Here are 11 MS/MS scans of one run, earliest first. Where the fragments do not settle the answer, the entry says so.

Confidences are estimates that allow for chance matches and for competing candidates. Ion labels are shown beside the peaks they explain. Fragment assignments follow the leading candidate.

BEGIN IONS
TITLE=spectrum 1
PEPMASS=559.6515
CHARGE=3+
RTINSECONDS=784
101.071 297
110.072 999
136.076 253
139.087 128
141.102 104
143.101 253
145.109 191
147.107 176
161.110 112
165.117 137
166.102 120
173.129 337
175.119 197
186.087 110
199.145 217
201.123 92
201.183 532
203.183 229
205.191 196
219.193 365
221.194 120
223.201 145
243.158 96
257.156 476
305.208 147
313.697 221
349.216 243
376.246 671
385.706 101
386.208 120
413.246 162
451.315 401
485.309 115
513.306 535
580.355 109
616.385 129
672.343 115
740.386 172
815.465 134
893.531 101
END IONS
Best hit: no confident match

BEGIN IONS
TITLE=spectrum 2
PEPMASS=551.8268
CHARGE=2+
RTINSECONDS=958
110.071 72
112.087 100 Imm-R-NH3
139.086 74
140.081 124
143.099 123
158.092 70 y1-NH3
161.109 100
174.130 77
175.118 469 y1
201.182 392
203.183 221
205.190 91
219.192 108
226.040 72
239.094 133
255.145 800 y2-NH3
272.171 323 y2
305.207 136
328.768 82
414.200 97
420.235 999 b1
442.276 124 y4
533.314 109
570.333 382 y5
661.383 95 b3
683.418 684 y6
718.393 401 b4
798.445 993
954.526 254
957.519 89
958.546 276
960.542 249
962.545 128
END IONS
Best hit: (itraq8)-DIQGLPR (good, 95%)
Share of listed intensity explained: 53%

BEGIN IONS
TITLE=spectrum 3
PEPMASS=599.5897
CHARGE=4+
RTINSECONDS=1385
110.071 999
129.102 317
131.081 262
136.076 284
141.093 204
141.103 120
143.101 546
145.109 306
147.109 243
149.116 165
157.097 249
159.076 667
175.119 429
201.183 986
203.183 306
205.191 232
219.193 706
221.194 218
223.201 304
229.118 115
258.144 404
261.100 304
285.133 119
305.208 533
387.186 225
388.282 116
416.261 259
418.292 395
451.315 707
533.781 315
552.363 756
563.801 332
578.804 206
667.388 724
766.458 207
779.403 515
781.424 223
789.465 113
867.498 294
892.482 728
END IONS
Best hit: not identified

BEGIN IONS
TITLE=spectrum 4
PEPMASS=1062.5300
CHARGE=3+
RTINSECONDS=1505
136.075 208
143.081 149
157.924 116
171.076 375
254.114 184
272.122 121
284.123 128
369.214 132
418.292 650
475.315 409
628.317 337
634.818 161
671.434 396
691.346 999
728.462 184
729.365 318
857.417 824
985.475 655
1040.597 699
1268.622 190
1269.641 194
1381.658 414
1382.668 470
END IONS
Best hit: unidentified

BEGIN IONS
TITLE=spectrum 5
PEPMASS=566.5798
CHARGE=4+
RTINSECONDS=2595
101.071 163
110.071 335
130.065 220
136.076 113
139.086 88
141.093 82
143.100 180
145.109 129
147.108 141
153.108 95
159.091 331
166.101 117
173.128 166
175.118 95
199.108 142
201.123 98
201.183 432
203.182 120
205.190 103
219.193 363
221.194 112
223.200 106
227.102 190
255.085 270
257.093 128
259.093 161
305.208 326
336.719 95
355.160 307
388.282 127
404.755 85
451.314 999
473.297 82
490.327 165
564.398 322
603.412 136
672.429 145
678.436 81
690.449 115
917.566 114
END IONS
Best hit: none found

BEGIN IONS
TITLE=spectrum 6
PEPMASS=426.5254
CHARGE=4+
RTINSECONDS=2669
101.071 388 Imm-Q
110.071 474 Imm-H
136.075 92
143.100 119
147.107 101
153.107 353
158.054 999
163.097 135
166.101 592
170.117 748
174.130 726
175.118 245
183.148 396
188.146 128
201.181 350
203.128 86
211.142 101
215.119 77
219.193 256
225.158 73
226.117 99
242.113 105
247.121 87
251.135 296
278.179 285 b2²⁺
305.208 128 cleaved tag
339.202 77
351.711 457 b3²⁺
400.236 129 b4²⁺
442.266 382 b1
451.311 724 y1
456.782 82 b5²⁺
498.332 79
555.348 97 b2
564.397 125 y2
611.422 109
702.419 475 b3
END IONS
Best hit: (itraq8)-HLFPIQVIK(itraq8) (good, 95%)
Share of listed intensity explained: 37%

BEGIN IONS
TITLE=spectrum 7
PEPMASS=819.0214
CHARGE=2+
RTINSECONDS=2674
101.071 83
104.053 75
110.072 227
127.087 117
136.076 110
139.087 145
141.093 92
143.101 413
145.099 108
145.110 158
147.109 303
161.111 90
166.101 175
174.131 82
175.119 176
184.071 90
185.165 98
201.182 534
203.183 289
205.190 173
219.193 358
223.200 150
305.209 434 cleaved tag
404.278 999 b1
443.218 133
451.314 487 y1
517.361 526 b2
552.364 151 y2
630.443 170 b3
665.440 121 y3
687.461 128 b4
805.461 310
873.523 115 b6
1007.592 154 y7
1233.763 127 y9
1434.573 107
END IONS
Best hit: (itraq8)-VLIGEGVLTK(itraq8) (good, 85%); (itraq8)-VLLGEGVLTK(itraq8) (speculative, 10%)
Share of listed intensity explained: 43%

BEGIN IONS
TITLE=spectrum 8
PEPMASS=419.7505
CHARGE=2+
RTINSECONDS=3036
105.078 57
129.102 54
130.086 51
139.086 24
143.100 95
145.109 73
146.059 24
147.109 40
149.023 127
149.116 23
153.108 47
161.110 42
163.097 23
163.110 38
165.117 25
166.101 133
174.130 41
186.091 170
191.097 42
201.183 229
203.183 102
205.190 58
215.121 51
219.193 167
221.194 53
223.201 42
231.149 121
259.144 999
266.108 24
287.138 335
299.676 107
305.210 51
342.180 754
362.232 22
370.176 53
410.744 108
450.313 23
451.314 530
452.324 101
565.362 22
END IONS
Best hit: unidentified

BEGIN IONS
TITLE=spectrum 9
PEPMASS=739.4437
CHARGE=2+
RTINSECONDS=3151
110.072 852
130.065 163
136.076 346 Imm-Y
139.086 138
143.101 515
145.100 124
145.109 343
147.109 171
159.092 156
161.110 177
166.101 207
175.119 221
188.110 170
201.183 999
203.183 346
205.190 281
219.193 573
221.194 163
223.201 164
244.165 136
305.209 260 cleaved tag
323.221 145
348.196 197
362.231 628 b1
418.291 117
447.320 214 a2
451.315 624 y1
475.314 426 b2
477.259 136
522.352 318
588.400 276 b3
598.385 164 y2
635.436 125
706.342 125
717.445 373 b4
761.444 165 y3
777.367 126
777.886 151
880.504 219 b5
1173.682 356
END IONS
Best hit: (itraq8)-GLLEYFK(itraq8) (tentative, 45%); (itraq8)-GILEYFK(itraq8) (tentative, 45%)

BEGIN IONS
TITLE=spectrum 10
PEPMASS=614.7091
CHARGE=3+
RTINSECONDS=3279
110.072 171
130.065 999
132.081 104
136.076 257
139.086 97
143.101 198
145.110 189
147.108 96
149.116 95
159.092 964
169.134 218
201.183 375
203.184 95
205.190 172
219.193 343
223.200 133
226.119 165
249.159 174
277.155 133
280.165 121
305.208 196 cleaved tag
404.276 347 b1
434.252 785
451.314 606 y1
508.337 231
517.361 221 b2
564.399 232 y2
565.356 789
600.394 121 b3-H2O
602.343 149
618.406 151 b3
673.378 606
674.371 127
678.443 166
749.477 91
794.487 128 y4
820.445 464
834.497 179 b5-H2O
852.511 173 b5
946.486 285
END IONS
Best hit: (itraq8)-VLTFSPVTELK(itraq8) (good, 95%)
Share of listed intensity explained: 21%

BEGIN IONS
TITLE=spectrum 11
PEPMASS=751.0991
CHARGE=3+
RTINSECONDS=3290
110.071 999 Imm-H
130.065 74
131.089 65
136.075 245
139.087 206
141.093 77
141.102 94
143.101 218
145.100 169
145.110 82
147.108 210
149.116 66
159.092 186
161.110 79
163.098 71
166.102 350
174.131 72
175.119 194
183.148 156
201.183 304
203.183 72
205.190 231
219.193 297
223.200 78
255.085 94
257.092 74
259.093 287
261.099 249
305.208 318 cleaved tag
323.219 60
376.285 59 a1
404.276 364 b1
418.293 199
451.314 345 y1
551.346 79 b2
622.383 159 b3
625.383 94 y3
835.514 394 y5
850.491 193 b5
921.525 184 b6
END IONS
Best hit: (itraq8)-VFAIDALASSHPLSSK(itraq8) (good, 90%)
Share of listed intensity explained: 41%

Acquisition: Digested with trypsin. MS/MS acquired on Q Exactive.